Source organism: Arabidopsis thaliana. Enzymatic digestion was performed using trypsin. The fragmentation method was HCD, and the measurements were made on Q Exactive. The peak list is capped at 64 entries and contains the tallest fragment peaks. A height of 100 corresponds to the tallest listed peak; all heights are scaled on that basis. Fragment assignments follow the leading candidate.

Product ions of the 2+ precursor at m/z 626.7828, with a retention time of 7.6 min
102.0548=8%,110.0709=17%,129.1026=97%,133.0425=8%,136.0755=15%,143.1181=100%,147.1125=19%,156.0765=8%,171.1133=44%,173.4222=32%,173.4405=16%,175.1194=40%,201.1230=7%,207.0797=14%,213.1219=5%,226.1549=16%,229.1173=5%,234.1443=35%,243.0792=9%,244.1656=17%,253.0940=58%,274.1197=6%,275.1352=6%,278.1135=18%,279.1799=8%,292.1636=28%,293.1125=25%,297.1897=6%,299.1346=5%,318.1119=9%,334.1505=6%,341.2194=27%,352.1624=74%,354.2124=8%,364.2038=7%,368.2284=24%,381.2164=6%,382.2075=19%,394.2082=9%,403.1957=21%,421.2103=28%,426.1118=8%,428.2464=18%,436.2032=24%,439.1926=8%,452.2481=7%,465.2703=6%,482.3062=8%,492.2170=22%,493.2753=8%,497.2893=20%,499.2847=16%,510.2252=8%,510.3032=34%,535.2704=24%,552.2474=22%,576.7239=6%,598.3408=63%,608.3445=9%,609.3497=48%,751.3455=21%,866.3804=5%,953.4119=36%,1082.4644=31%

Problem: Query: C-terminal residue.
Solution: The residue is lysine (K).

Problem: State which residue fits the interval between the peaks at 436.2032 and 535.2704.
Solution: The residue matching the gap of 99.0672 is valine (V), residue mass 99.0684.

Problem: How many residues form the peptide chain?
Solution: 12 residues long.

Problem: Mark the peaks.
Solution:
y1 +K: 147.1125
y2 +S: 234.1443
y4 +SD: 436.2032
y5 +V: 535.2704
y7 +SE: 751.3455
y8 +D: 866.3804
y9 +S: 953.4119
b2 +AV: 171.1133
y1-H2O: 129.1026
a2: 143.1181
immonium E: 102.0548

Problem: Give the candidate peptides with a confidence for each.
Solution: AVESDSEVSDSK
Confidence: firm, 99%
Runners-up: -

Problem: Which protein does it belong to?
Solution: Lon protease homolog 1, mitochondrial (LON1, P93655), residues 71 to 82 (shared; other genes: 3).

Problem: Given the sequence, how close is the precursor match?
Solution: Theory gives m/z 626.7806; the error is then +3.5 ppm.